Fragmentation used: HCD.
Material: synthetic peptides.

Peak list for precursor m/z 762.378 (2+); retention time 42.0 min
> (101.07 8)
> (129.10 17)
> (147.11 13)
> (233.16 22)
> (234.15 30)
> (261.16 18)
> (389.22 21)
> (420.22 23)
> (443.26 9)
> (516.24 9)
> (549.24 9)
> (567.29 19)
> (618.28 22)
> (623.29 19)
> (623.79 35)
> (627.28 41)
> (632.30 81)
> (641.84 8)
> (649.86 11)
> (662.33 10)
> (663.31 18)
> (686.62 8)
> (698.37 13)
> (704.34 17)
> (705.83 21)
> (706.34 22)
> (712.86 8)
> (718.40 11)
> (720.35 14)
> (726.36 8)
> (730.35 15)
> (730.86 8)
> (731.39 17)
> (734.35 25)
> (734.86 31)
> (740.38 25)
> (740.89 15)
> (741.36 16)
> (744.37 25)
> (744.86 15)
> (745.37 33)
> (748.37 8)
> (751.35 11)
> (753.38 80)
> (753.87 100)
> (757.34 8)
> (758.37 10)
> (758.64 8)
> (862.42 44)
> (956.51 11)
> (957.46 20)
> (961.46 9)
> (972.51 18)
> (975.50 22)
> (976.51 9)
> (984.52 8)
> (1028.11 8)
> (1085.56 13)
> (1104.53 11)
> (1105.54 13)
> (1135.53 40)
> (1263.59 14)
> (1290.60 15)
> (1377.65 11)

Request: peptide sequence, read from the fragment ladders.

Charge 2+ and m/z 762.378 put the neutral mass of the precursor at 1522.741 Da.

y series | from C-terminus | start H2O + H+ (19.018):
y1 147.11: +128.09 = K
y2 234.15: +87.04 = S
y3 420.22: +186.07 = W
y4 567.29: +147.07 = F
y5 704.34: +137.05 = H
y7 862.42: +158.08 = possibly A + S, or G + T (order not shown)
y8 975.50: +113.08 = L/I
y9 1135.53: +160.03 = C(+57.02)
y10 1263.59: +128.06 = Q
Mass difference, last y ion to MH+: 260.16 = possibly F + L/I (order not shown)

For the b series, read from the N-terminus and start from a proton (1.007):
b2 261.16: +260.15 = possibly F + L/I (order not shown)
b3 389.22: +128.06 = Q
b4 549.24: +160.02 = C(+57.02)
b5 662.33: +113.09 = L/I
b(n) 957.46: +295.13 = an unassigned stretch
b(n) 1104.53: +147.07 = F
b(n) 1290.60: +186.07 = W
b(n) 1377.65: +87.05 = S
End of the b ladder to MH+ - H2O: 128.09 = K

Combined: {260.15}QC[Carbamidomethyl]L{158.08}HFWSK. These steps give only the mass of each gap. Leu and Ile weigh the same, so both are written L.

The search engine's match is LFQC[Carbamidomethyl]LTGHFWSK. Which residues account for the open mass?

260.15: LF, 260.152 by calculation
158.08: TG, 158.069 by calculation
Calculated mass 1522.739 Da; observed 1522.741 Da.

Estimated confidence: firm, 99%
Labelled peaks: precursor-NH3++ 753.87, y10++ 632.30, precursor-H2O++ 753.38, y7 862.42, y9 1135.53, y10-NH3++ 623.79, b6-H2O 745.37, y2 234.15, y3 420.22, y11++ isotope 706.34, a2 233.16, y8 975.50, y11++ 705.83, b3 389.22, b8 957.46, y4 567.29, y10-H2O++ 623.29, b2 261.16, y1-H2O 129.10, y5 704.34, b10 1290.60, y10 1263.59, y1 147.11, b9 isotope 1105.54, b9 1104.53, b11 1377.65, b5 662.33, b4 549.24, Q immonium 101.07